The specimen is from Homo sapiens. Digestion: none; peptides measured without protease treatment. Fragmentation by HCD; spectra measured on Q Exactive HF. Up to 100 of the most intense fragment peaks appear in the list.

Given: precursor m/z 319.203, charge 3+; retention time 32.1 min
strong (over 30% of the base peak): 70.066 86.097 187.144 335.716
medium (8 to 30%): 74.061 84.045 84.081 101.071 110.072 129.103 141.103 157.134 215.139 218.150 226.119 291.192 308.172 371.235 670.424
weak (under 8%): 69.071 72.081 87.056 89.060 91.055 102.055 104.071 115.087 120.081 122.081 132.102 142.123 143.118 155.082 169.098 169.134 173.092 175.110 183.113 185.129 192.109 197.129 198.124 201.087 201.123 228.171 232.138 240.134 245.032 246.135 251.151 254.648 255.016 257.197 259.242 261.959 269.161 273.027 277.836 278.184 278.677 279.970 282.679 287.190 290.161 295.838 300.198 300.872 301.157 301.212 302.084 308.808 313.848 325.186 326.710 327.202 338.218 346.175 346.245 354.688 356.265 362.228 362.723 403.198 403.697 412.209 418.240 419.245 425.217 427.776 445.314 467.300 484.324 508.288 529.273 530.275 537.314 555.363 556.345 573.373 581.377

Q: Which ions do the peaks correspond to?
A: {"335.716": "y6^2", "187.144": "a2", "86.097": "Imm-L/I", "70.066": "Imm-P", "371.235": "y7^2", "74.061": "a1", "84.045": "Imm-Q-NH3", "84.081": "Imm-K-NH3", "101.071": "Imm-Q", "670.424": "y6", "157.134": "LA-CO internal", "215.139": "b2", "226.119": "PQ internal", "141.103": "AP-CO internal", "218.150": "y2", "445.314": "y4", "573.373": "y5", "169.098": "AP internal", "185.129": "LA internal", "72.081": "Imm-V", "327.202": "y6-NH3^2", "325.186": "PQV internal", "556.345": "y5-NH3", "346.245": "y3", "228.171": "VK internal", "201.123": "y2-NH3", "257.197": "KK internal", "278.677": "y5-NH3^2", "362.723": "y7-NH3^2", "198.124": "PQ-CO internal", "484.324": "QVKK internal", "197.129": "b2-H2O", "581.377": "PQVKK internal", "287.190": "y5^2", "427.776": "y8^2", "356.265": "VKK internal"}

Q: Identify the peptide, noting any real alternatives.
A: {"TLAPQVKKA": "near certain, 99%"}

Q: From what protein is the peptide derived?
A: Exonuclease V (EXO5, Q9H790), residues 364 to 372.